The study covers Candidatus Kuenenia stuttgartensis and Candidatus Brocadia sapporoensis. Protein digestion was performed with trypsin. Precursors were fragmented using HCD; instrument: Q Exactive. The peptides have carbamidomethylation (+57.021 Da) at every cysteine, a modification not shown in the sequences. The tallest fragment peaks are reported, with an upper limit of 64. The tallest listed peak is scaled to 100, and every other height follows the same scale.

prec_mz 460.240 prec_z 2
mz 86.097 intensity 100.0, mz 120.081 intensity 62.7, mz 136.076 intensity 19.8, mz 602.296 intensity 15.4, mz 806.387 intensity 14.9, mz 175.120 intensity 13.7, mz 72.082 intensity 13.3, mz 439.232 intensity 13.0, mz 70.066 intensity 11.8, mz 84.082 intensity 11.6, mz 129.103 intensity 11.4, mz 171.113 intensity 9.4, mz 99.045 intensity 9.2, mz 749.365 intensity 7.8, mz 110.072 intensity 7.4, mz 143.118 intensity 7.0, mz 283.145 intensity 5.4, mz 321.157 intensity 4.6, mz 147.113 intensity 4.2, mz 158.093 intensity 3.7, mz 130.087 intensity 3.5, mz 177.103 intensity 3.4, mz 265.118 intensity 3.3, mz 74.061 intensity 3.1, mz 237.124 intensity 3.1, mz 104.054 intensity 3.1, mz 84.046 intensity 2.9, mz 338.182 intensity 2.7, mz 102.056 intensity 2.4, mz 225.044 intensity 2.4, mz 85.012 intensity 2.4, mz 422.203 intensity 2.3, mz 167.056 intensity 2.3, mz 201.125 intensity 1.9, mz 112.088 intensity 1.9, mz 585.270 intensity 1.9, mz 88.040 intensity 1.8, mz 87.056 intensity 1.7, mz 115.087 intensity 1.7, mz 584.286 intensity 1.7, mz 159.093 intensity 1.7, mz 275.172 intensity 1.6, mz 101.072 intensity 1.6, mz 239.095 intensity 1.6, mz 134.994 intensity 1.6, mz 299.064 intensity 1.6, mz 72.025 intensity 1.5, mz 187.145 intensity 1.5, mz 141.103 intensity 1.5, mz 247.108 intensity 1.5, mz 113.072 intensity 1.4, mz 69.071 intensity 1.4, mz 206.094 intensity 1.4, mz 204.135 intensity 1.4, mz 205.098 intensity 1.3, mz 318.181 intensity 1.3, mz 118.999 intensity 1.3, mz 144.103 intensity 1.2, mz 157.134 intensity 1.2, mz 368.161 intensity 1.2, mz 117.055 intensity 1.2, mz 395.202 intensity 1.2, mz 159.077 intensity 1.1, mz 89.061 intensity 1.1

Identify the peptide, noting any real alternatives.
1. LGFYTYR	very high

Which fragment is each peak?
74.061 Imm-T | 86.097 Imm-L/I | 112.088 Imm-R-NH3 | 120.081 Imm-F | 136.076 Imm-Y | 143.118 a_2 | 158.093 y_1-NH3 | 171.113 b_2 | 175.120 y_1 | 177.103 int GF-CO | 205.098 int GF | 237.124 int YT-CO | 247.108 int YT-H2O | 265.118 int YT | 318.181 b_3 | 321.157 y_2-NH3 | 338.182 y_2 | 368.161 int GFY | 422.203 y_3-NH3 | 439.232 y_3 | 584.286 y_4-H2O | 585.270 y_4-NH3 | 602.296 y_4 | 749.365 y_5 | 806.387 y_6

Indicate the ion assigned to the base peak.
Peak at m/z 86.097, assigned Imm-L/I: the immonium ion of leucine or isoleucine.